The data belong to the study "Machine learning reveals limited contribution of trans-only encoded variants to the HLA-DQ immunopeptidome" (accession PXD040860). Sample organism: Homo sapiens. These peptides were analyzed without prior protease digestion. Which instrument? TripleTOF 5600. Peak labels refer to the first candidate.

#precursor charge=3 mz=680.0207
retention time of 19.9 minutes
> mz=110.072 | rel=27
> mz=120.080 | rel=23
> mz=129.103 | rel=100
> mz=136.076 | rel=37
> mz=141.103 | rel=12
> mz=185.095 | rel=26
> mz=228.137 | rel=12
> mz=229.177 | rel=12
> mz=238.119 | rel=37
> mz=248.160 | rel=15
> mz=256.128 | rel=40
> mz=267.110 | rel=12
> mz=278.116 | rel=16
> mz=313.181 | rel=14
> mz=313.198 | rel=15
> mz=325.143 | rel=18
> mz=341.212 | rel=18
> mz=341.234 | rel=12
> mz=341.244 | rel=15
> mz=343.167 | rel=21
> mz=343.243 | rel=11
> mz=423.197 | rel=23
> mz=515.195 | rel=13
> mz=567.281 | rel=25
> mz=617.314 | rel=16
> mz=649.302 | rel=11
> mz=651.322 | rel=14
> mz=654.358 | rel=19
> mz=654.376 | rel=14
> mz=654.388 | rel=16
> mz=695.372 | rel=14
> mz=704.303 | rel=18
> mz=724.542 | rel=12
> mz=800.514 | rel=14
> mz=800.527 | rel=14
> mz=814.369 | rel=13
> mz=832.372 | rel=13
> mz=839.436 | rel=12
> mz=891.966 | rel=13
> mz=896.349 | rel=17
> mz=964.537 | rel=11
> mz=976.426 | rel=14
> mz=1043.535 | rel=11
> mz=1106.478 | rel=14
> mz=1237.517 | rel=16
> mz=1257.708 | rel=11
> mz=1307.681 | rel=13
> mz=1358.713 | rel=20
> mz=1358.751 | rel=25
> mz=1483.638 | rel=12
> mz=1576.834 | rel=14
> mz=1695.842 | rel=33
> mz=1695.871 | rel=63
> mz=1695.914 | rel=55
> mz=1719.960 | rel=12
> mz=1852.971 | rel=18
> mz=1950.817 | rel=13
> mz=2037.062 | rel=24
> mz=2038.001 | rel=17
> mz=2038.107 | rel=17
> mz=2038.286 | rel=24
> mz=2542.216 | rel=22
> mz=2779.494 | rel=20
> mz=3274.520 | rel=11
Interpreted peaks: 136.076 = imm(Y) | 185.095 = b2 | 228.137 = a3 | 238.119 = b3-H2O | 248.160 = y2 | 256.128 = b3 | 325.143 = b4-H2O | 343.167 = b4 | 343.243 = y3-H2O | 651.322 = b7 | 800.527 = y7 | 814.369 = b8 | 839.436 = y14-H2O^2 | 891.966 = y15^2 | 1106.478 = b10-H2O | 1695.871 = y14
Proposed sequence: SPASPPNYM(+15.99)YNPIKTLKT - 0.90
Calculated mass: 2037.0241 Da
Error: +7.9 ppm
Intensity explained: 28%
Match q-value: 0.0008
From protein: UDP-glucuronic acid decarboxylase 1 (UXS1, Q8NBZ7)
Protein's organism: Homo sapiens
Residues the ladder does not order: S1-P2, P5-N7, M9-N11, P12-L16, K17-T18